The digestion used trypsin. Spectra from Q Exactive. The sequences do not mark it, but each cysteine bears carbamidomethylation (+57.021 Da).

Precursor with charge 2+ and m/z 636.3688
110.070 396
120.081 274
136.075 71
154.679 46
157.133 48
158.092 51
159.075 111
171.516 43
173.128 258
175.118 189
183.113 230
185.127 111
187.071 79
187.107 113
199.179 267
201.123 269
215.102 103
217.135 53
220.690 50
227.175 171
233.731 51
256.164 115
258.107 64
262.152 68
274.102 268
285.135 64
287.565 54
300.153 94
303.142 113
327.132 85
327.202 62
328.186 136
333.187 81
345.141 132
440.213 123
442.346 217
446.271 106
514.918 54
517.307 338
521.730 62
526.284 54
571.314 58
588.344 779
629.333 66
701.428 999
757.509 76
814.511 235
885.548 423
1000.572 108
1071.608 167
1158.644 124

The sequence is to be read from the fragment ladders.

Neutral precursor mass: 1270.723 Da, from m/z 636.3688 at charge 2+.

y series, read from the C-terminus, starting from water plus a proton (19.018):
y1 175.118: +156.100 = R
y2 262.152: +87.034 = S
y3 333.187: +71.035 = A
y4 446.271: +113.084 = L/I
y5 517.307: +71.036 = A
y6 588.344: +71.037 = A
y7 701.428: +113.084 = L/I
y8 814.511: +113.083 = L/I
y9 885.548: +71.037 = A
y10 1000.572: +115.024 = D
y11 1071.608: +71.036 = A
y12 1158.644: +87.036 = S
Last y ion to MH+: 113.09 = L/I

For the matched peptide, LSADALLAALASR, the calculated mass is 1270.725 Da. The steps do not tell L from I, so the letters chosen there are not shown by the ladders.

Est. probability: 0.99
Ion assignments: 175.118 [y(1)], 262.152 [y(2)], 333.187 [y(3)], 446.271 [y(4)], 517.307 [y(5)], 588.344 [y(6)], 701.428 [y(7)], 814.511 [y(8)], 885.548 [y(9)], 1000.572 [y(10)], 1071.608 [y(11)], 1158.644 [y(12)], 201.123 [b(2)], 158.092 [y(1)-NH3], 183.113 [b(2)-H2O], 440.213 [b(5)-H2O], 173.128 [a(2)], 157.133 [int(AL-CO)], 159.075 [int(SA)], 185.127 [int(AL)], 187.071 [int(AD)], 199.179 [int(LL-CO)], 227.175 [int(LL)], 256.164 [int(LAA)], 258.107 [int(ADA)], 274.102 [int(SAD)], 300.153 [int(DAL)], 327.202 [int(AALA)], 345.141 [int(SADA)]